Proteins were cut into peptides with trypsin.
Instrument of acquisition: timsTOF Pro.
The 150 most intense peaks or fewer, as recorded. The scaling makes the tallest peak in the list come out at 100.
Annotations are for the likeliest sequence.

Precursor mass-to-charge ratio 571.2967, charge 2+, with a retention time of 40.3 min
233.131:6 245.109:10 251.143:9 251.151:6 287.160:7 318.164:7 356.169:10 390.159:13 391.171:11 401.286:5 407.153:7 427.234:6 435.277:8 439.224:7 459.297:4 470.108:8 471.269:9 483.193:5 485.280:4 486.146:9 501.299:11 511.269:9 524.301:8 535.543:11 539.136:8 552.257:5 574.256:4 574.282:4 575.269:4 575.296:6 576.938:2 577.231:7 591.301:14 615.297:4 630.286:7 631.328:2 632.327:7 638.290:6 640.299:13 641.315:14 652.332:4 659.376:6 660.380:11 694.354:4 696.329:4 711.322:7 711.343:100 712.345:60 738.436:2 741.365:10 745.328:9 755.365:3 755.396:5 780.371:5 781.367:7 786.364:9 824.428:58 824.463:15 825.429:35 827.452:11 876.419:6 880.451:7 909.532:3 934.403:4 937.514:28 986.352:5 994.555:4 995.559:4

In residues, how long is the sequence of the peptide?
A total of 10 residues.

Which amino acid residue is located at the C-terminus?
It is glutamate (E).

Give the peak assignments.
ion	m/z
b6	711.343
b6 isotope	712.345
b7	824.428
b7 isotope	825.429
b8	937.514
b5	640.299
b6++	356.169
b4	511.269
y3	318.164
b2	251.151
b9	994.555
b9 isotope	995.559
int(PYEAI)	574.282
y6	631.328

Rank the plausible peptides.
HLPYEAILGE
Estimated confidence: 99%

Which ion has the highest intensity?
The ion b6 gives the peak at m/z 711.343; it corresponds to the first 6 residues (HLPYEA), charge 1+.

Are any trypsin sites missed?
No site was missed.